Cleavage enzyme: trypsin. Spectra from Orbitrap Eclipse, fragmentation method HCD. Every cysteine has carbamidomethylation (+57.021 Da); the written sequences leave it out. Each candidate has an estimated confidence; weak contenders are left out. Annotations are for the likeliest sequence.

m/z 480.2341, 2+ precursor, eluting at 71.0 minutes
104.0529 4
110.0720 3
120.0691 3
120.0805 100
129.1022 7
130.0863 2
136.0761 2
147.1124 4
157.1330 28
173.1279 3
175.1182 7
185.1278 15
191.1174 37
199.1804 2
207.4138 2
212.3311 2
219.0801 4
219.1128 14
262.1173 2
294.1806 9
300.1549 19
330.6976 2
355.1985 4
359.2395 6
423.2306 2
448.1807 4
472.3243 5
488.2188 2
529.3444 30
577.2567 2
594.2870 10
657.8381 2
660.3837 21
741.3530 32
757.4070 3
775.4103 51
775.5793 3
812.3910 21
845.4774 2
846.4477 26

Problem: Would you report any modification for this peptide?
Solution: No, none to report.

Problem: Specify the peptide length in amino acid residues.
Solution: 8 residues.

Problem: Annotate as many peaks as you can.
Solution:
  147.11 y1
  294.18 y2
  594.29 y5
  741.35 y6
  812.39 y7
  219.11 b2
  129.10 y1-H2O
  130.09 y1-NH3
  577.26 y5-NH3
  191.12 a2
  262.12 int(FN)
  448.18 int(FNGE)
  120.08 Imm-F

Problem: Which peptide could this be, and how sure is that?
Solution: FAFNGEFK (prob. 99%)
Likely also present: LADMGIAIR (2+), giving y1 175.12, b2 185.13, b3 300.15, y3 359.24, y4 472.32, b5 488.22, y5 529.34, y6 660.38, y7 775.41, y8 846.45